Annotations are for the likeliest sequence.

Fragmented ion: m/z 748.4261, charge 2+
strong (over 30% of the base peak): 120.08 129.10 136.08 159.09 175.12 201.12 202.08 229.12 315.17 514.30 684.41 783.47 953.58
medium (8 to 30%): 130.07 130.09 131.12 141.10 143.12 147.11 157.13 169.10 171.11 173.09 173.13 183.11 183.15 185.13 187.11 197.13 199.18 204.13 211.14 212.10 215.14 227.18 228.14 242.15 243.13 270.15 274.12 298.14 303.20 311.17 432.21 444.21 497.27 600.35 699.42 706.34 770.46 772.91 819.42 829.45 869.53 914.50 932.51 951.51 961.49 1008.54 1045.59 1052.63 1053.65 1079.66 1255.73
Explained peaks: 147.11 is y(1) +K, 204.13 is y(2) +G, 303.20 is y(3) +V, 514.30 is y(5) +PN, 684.41 is y(7) +GL, 783.47 is y(8) +V, 953.58 is y(10) +GI, 202.08 is b(2) +SN, 315.17 is b(3) +L, 444.21 is b(4) +E, 129.10 is y(1)-H2O, 130.09 is y(1)-NH3, 187.11 is y(2)-NH3, 497.27 is y(5)-NH3, 298.14 is b(3)-NH3, 311.17 is internal PNV
Putative IDs:
  SNLEVGIVGLPNVGK - 0.99
Formula: C66H114N18O21 | Calculated mass: 1494.8406 Da | Precursor error: -2.0 ppm | Matched intensity: 36% | Backbone bonds with an ion: 10 of 14 | Observed mass: 1494.838 Da | Order not shown by the fragments: S1-N2, G6-I7, G9-L10, P11-N12

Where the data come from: The proteins had been digested by trypsin. Mass spectrometer Q Exactive HF, fragmentation HCD.